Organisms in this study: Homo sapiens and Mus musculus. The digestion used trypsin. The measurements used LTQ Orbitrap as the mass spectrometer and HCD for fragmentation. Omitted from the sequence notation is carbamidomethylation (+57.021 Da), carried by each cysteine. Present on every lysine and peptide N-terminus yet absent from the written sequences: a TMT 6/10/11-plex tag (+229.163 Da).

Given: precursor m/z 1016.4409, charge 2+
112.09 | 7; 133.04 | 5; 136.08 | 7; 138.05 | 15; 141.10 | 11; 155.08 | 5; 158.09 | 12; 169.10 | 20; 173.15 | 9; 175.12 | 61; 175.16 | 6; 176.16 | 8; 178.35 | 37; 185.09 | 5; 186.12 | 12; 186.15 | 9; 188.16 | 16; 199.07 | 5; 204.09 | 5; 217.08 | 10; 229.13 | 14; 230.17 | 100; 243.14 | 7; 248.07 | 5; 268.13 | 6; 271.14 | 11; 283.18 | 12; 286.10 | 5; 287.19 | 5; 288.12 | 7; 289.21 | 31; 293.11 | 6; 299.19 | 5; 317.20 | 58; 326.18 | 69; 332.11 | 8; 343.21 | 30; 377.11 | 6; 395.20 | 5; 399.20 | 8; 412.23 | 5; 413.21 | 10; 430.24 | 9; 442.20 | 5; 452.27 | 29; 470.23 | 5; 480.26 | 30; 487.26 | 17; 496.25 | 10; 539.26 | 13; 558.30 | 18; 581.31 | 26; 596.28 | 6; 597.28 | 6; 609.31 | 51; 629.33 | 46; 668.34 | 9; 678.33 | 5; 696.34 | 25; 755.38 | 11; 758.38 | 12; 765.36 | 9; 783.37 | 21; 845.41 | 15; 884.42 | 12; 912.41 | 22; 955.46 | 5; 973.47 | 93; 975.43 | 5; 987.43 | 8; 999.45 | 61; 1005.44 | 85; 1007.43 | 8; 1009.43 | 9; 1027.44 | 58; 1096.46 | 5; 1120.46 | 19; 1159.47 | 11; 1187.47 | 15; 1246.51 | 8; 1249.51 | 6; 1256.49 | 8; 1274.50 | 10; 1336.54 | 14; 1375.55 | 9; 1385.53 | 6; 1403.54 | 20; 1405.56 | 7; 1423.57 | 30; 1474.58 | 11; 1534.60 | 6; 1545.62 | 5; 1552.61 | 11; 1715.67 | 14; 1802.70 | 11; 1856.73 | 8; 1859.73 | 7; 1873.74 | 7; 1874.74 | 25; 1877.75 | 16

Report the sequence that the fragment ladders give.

Given a precursor m/z of 1016.4409 and a charge of 2+, the neutral mass equals 2030.867 Da.

From a start of water plus a proton (19.018), the y ions read from the C-terminal end:
y1 175.12: +156.10 = R
y3 343.21: +168.09 = perhaps A + P (order unknown)
y4 430.24: +87.03 = S
y5 487.26: +57.02 = G
y6 558.30: +71.04 = A
y7 629.33: +71.03 = A
y8 758.38: +129.05 = E
y9 845.41: +87.03 = S
y10 1005.44: +160.03 = C(+57.02)
y11 1120.46: +115.02 = D
y12 1249.51: +129.05 = E
y13 1336.54: +87.03 = S
y14 1423.57: +87.03 = S
y15 1552.61: +129.04 = E
y16 1715.67: +163.06 = Y
Beyond the last y ion, up to the whole peptide (MH+): 316.20 = S with the terminal +229.16

b series read N-terminus first; origin at a proton (1.007):
b1 317.20: +316.19 = S with the terminal +229.16
b2 480.26: +163.06 = Y
b3 609.31: +129.05 = E
b4 696.34: +87.03 = S
b5 783.37: +87.03 = S
b6 912.41: +129.04 = E
b7 1027.44: +115.03 = D
b8 1187.47: +160.03 = C(+57.02)
b9 1274.50: +87.03 = S
b10 1403.54: +129.04 = E
b11 1474.58: +71.04 = A
b12 1545.62: +71.04 = A

Partial sequence: SYESSEDCSEAAGS{168.09}R.

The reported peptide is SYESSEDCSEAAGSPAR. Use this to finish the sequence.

PA accounts for the 168.09 gap (calc. 168.090).
The whole peptide comes to 2030.869 Da, against 2030.867 measured.

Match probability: 99%
What each peak is: 175.12 [y1], 343.21 [y3], 430.24 [y4], 487.26 [y5], 558.30 [y6], 629.33 [y7], 758.38 [y8], 845.41 [y9], 1005.44 [y10], 1120.46 [y11], 1249.51 [y12], 1336.54 [y13], 1423.57 [y14], 1552.61 [y15], 1715.67 [y16], 317.20 [b1], 480.26 [b2], 609.31 [b3], 696.34 [b4], 783.37 [b5], 912.41 [b6], 1027.44 [b7], 1187.47 [b8], 1274.50 [b9], 1403.54 [b10], 1474.58 [b11], 1545.62 [b12], 158.09 [y1-17], 229.13 [y2-17], 326.18 [y3-17], 412.23 [y4-18], 413.21 [y4-17], 470.23 [y5-17], 987.43 [y10-18], 1405.56 [y14-18], 1534.60 [y15-18], 678.33 [b4-18], 765.36 [b5-18], 1009.43 [b7-18], 1256.49 [b9-18], 1385.53 [b10-18], 289.21 [a1], 452.27 [a2], 581.31 [a3], 668.34 [a4], 755.38 [a5], 884.42 [a6], 1159.47 [a8], 1246.51 [a9], 1375.55 [a10], 1007.43 [p-18^2], 141.10 [int(PA-28)], 169.10 [int(PA)], 185.09 [int(SP)], 199.07 [int(ES-18)], 217.08 [int(ES)], 248.07 [int(CS)], 288.12 [int(SEA)], 293.11 [int(YE)], 332.11 [int(SED)], 377.11 [int(CSE)], 112.09 [imm(R-17)], 133.04 [imm(C(cam))], 136.08 [imm(Y)], 230.17 [intact tag]